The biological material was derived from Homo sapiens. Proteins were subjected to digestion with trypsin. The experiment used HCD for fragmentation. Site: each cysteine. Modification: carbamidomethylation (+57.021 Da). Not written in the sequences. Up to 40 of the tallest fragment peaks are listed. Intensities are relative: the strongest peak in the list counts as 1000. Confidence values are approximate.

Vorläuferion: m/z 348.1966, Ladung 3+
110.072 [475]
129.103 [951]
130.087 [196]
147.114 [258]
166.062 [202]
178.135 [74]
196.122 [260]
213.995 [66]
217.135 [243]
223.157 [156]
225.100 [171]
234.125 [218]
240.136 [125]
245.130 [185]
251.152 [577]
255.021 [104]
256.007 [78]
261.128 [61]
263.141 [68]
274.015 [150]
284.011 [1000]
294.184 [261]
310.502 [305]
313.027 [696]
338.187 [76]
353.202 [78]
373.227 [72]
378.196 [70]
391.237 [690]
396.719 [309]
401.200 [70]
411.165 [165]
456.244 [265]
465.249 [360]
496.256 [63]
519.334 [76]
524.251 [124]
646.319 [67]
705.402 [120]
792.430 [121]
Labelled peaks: [(110.072, "imm(H)"), (129.103, "y1-H2O"), (130.087, "y1-NH3"), (147.114, "y1"), (196.122, "y3(2+)"), (217.135, "PF-CO internal"), (223.157, "a2"), (225.100, "HS internal"), (245.130, "PF internal"), (251.152, "b2"), (294.184, "y2"), (310.502, "y8(3+)"), (338.187, "b3"), (353.202, "y6(2+)"), (373.227, "y3-H2O"), (391.237, "y3"), (396.719, "y7(2+)"), (411.165, "HSGE internal"), (456.244, "y8-H2O(2+)"), (465.249, "y8(2+)"), (496.256, "a5"), (519.334, "y4"), (524.251, "b5"), (705.402, "y6"), (792.430, "y7")]
Candidates, best first: {"LHSGEKPFK": 0.80, "IHSGEKPFK": 0.15}
Precursor neutral mass: 1041.568 Da